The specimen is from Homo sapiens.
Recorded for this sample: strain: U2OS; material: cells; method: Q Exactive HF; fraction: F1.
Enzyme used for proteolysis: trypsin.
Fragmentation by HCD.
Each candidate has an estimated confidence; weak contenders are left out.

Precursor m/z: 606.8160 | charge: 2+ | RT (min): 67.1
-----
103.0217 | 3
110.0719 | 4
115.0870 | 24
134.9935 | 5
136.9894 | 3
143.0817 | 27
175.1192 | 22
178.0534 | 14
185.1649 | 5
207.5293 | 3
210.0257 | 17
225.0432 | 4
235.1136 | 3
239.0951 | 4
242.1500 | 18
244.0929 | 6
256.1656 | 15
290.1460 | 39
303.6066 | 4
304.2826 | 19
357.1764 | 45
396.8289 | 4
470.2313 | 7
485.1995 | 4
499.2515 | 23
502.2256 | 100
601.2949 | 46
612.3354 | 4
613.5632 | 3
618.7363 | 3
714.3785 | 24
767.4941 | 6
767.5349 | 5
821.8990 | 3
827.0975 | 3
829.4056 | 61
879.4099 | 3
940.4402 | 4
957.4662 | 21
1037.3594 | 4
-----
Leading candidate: [+43.0058]-VLQDLVPDDR, probability 99%
PTMs: carbamylation on the N-terminus | Theoretical neutral mass: 1211.6146 Da | Precursor error: +2.3 ppm | Share of listed intensity explained: 80% | Protein match: Zinc finger protein 512 (ZNF512, Q96ME7) | Residues: 367-376 | Organism: Homo sapiens | Neutral mass: 1211.617 Da | Residues the ladder does not order: P7-D8
Explained peaks:
115.09: a_1
143.08: b_1
175.12: y_1
242.15: LQ internal
244.09: QD internal
256.17: b_2
290.15: y_2
357.18: LQD internal
470.23: y_8-18^2
485.20: y_4-17
499.25: b_4
502.23: y_4
601.29: y_5
612.34: b_5
714.38: y_6
829.41: y_7
940.44: y_8-17
957.47: y_8